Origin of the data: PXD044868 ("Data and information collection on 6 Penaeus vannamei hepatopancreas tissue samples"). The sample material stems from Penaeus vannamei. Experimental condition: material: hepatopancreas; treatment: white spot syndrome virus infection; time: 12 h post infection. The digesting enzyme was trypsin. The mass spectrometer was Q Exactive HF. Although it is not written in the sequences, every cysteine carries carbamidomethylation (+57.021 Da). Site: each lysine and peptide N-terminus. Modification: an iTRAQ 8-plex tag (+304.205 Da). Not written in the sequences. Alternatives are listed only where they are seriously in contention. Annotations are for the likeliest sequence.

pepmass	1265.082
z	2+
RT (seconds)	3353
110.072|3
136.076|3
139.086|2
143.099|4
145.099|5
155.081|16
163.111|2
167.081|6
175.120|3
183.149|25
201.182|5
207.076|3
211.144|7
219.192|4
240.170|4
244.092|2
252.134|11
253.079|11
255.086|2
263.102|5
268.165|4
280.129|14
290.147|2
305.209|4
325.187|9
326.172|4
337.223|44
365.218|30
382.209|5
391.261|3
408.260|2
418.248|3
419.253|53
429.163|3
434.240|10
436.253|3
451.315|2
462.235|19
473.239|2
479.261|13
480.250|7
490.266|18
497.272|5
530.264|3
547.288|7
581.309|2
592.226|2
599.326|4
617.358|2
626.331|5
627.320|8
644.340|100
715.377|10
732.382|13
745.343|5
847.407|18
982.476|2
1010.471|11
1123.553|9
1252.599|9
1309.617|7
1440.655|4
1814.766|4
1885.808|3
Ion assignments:
136.076 Imm-Y
155.081 internal-PG
183.149 internal-PI-CO
211.144 internal-PI
244.092 internal-NE
252.134 internal-PGP
263.102 y2-NH3
268.165 internal-GPI
280.129 y2
305.209 tag ion
325.187 internal-PIN
365.218 internal-PGPI
382.209 internal-GPIN
391.261 a1
419.253 b1
429.163 internal-PTDD
473.239 y4-NH3
479.261 internal-PGPIN
490.266 y4
530.264 y5-NH3
547.288 y5
592.226 internal-PTDDY
617.358 b3
627.320 y6-NH3
644.340 y6
715.377 y7
732.382 b4
847.407 b5
982.476 a6
1010.471 b6
1123.553 b7
1252.599 b8
1309.617 b9
1440.655 b10
1814.766 b13
1885.808 b14
Peptide: NPTDDYLEGMMNEAPGPINF (99%)
Chemical formula: C103[13C]7H165N26[15N]O37S2; Explained intensity: 72%; Cleavages seen: 14 of 19; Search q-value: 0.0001; Taxon: Penaeus vannamei; Observed mass: 2528.149 Da; Cleavage: one end was not made by the enzyme